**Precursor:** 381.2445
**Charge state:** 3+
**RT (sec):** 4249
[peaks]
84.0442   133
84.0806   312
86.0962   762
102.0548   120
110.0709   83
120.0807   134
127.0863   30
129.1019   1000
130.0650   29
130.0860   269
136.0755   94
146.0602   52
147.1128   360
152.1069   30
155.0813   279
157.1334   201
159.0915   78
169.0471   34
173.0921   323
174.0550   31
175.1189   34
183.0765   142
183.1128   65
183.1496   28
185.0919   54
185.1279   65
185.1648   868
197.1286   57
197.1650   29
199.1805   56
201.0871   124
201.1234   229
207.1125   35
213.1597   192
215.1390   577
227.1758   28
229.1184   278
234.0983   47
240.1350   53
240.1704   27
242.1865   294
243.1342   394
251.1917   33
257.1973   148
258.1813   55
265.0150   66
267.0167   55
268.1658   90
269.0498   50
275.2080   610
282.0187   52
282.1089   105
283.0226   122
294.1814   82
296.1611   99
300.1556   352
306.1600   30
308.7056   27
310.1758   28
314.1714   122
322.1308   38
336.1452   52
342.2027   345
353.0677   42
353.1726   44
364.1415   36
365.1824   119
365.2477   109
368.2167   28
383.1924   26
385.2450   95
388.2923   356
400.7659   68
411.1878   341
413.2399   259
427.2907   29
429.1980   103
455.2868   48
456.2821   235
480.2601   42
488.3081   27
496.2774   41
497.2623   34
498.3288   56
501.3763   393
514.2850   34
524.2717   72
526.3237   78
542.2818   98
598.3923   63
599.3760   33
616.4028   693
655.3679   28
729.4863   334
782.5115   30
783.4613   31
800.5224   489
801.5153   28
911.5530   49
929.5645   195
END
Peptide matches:
1. VLEALDLLKK (prob. 0.99)
Formula: C53H96N12O15 | Calculated mass: 1140.7118 Da | Bond coverage: 8 of 9 | Protein's organism: Pisum sativum | Order taken from the database: V1-L2
Fragment ions: immonium E-H2O 84.0442, immonium K-NH3 84.0806, immonium L/I 86.0962, immonium E 102.0548, y1-H2O+ 129.1019, y1-NH3+ 130.0860, y1+ 147.1128, int. AL-CO 157.1334, int. EA-CO 173.0921, int. EA-H2O 183.0765, int. AL 185.1279, a2+ 185.1648, int. LL-CO 199.1805, int. EA 201.0871, int. LD-CO 201.1234, b2+ 213.1597, int. LE-CO 215.1390, int. LL 227.1758, int. LD 229.1184, int. LK 242.1865, int. LE 243.1342, y4++ 251.1917, y2-H2O+ 257.1973, y2-NH3+ 258.1813, y2+ 275.2080, int. LEA-H2O 296.1611, int. ALD 300.1556, y5++ 308.7056, int. LEA 314.1714, b3+ 342.2027, y6++ 365.2477, a4+ 385.2450, y3+ 388.2923, y7++ 400.7659, b4+ 413.2399, int. EALD 429.1980, int. LDLL 455.2868, y8-H2O++ 456.2821, a5+ 498.3288, y4+ 501.3763, b5+ 526.3237, y5-H2O+ 598.3923, y5-NH3+ 599.3760, y5+ 616.4028, y6+ 729.4863, y7-H2O+ 782.5115, y7+ 800.5224, y8-H2O+ 911.5530, y8+ 929.5645

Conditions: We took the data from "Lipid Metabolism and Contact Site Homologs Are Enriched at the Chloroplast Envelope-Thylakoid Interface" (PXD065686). The sample derives from Lathyrus oleraceus. Recorded for this sample: material: chloroplast membrane fraction; extract: sucrose gradient membrane fraction, in-gel tryptic digest. Proteins were digested with trypsin. Data were collected on Orbitrap Eclipse.